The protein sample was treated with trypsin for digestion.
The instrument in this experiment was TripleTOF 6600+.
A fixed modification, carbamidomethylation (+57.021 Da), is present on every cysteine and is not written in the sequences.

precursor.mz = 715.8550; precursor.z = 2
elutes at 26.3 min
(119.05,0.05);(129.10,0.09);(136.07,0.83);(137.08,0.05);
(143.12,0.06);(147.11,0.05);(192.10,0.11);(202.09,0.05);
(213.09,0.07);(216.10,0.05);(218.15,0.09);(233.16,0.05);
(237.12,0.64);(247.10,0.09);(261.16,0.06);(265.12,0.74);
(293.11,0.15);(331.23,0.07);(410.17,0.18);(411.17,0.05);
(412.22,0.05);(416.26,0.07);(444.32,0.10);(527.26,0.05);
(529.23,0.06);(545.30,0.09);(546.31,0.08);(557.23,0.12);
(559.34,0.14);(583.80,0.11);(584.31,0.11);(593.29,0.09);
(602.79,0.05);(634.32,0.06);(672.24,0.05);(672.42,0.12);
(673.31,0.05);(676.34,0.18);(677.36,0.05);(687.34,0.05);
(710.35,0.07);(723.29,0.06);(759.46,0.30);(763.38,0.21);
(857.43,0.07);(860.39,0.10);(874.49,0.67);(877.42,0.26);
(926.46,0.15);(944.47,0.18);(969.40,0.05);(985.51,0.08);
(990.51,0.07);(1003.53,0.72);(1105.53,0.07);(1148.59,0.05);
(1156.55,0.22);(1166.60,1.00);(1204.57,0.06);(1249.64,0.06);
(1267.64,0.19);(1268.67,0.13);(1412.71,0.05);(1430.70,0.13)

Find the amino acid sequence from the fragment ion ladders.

Neutral precursor mass: 1429.695 Da, from m/z 715.8550 at charge 2+.

The y ladder begins at 19.018 (water plus a proton) and is read from the C-terminus:
y1 147.11: +128.09 = K
y2 218.15: +71.04 = A
y3 331.23: +113.08 = L/I
y4 444.32: +113.09 = L/I
y5 559.34: +115.02 = D
y6 672.42: +113.08 = L/I
y7 759.46: +87.04 = S
y8 874.49: +115.03 = D
y9 1003.53: +129.04 = E
y10 1166.60: +163.07 = Y
y11 1267.64: +101.04 = T
The whole peptide (MH+) lies 163.06 above the last y ion, matching Y

In the b series, reading runs from the N-terminus and begins at a proton (1.007):
b2 265.12: +264.11 = tentatively T + Y, order unknown
b4 557.23: +292.11 = tentatively E + Y, order unknown
b5 672.24: +115.01 = D

Matched to YTYEDSIDLLAK, 1429.698 Da calc. These steps cannot tell L from I.

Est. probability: 0.99
Fragment matches:
y1-H2O	129.10
Imm-Y	136.07
y1	147.11
y2	218.15
a2	237.12
b2-H2O	247.10
b2	265.12
int(YE)	293.11
y3	331.23
b3-H2O	410.17
y4	444.32
a4	529.23
b4	557.23
y5	559.34
y10++	583.80
y11++	634.32
b5	672.24
y6	672.42
y7	759.46
y8	874.49
b8-H2O	969.40
y9-H2O	985.51
y9	1003.53
y10-H2O	1148.59
y10	1166.60
y11-H2O	1249.64
y11	1267.64
prec	1430.70